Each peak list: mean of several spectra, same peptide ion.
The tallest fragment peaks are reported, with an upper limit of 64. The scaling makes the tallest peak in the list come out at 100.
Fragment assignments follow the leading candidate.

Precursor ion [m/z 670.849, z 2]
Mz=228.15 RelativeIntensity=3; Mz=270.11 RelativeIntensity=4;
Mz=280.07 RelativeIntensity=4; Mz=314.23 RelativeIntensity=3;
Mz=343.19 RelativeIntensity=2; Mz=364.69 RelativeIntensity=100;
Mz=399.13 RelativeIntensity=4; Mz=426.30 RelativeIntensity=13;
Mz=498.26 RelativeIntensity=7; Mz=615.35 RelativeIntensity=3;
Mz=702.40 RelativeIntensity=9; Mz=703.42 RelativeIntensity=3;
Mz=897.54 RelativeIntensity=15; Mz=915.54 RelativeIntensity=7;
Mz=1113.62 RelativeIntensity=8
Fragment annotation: 270.11 a3, 280.07 b3-H2O, 314.23 y2-NH3, 364.69 y6++, 399.13 a4, 426.30 y3-H2O, 498.26 b5, 615.35 y5, 897.54 b9 or y8-NH3
Possible peptides:
1. Q[-17.0265]SVEADINGLRR [strong, 90%]
PTMs: cyclisation to pyroglutamate on Q1 | Calculated mass: 1339.6844 Da | Share of listed intensity explained: 83% | Bonds covered: 3 of 11

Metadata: Sample: Escherichia coli. Fragment ions were generated by HCD. Fragment masses are of low resolution, good to about 0.5 m/z.